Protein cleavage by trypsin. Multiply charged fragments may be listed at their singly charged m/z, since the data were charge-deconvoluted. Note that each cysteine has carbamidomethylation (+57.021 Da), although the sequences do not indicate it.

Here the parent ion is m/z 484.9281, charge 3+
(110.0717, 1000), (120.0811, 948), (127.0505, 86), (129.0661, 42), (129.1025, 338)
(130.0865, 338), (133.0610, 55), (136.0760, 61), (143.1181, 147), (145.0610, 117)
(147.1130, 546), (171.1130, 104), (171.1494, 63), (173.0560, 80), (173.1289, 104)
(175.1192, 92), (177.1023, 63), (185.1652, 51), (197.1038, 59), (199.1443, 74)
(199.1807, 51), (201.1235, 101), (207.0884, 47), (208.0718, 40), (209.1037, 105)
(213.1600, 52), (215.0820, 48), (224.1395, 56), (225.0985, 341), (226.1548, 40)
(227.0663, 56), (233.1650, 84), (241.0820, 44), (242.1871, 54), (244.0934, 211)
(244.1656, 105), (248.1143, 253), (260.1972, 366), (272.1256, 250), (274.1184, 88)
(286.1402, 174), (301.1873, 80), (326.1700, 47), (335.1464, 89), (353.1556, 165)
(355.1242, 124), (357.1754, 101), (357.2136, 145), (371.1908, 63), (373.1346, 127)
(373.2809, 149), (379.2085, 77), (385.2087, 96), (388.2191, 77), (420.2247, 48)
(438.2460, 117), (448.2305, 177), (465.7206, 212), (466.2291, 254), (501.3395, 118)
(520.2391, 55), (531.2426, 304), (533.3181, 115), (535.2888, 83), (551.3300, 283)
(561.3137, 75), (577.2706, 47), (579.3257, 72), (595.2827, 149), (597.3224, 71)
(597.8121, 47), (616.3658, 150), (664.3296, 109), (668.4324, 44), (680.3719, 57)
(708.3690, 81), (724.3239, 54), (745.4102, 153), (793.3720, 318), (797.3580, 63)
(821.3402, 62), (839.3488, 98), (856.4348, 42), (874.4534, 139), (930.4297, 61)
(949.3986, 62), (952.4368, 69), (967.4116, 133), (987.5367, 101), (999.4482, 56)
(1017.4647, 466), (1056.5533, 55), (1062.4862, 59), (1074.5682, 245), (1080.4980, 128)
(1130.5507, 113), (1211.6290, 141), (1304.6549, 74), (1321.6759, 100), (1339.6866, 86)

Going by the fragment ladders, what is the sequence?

The precursor ion (m/z 484.9281, charge 3+) has a neutral mass of 1451.762 Da.

y series, reading in from the C-terminus, initial value water plus a proton (19.018):
y1 147.1130: +128.0952 = K
y2 260.1972: +113.0842 = L/I
y3 373.2809: +113.0837 = L/I
y4 501.3395: +128.0586 = Q
y5 616.3658: +115.0263 = D
y6 745.4102: +129.0444 = E
y7 874.4534: +129.0432 = E
y8 987.5367: +113.0833 = L/I
y9 1074.5682: +87.0315 = S
y10 1211.6290: +137.0608 = H
y ion 1339.6866: +128.0576 = a mass that would fit Q, or A + G
From the last y ion to the intact peptide (MH+): 113.08 = L/I

b ions in order from the N-terminus, measured from a proton (1.007):
b2 171.1130: +170.1057 = a mass that would fit A + V, or G + L/I
b4 379.2085: +208.0955 = a mass that would fit A + H
b6 579.3257: +200.1172 = a mass that would fit L/I + S, or T + V
b7 708.3690: +129.0433 = E
b9 952.4368: +244.0678 = a mass that would fit D + E
b10 1080.4980: +128.0612 = Q
MH+ less water exceeds the last b ion by 354.26, corresponding to a gap, not read here

Joining the ladders at b 171.1130 and y 1339.6866: 57.02 = G
Joining the ladders at b 171.1130 and y 1211.6290: 71.04 = A

The sequence assigned to this spectrum is LGAHSLEEDQLLK, and its computed mass is 1451.762 Da. Caveat: nothing in these steps tells L from I.

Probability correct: 99%
Annotation: 110.0717 [imm(H)], 129.1025 [y1-18], 130.0865 [y1-17], 143.1181 [a2], 147.1130 [y1], 171.1130 [b2], 224.1395 [b3-18], 242.1871 [y2-18], 260.1972 [y2], 353.1556 [int GAHS], 355.1242 [int EDQ-18], 357.1754 [int DQL], 373.1346 [int EDQ], 373.2809 [y3], 379.2085 [b4], 448.2305 [b5-18], 501.3395 [y4], 551.3300 [a6], 561.3137 [b6-18], 579.3257 [b6], 616.3658 [y5], 680.3719 [a7], 708.3690 [b7], 745.4102 [y6], 856.4348 [y7-18], 874.4534 [y7], 952.4368 [b9], 987.5367 [y8], 1056.5533 [y9-18], 1062.4862 [b10-18], 1074.5682 [y9], 1080.4980 [b10], 1211.6290 [y10], 1321.6759 [y12-18], 1339.6866 [y12]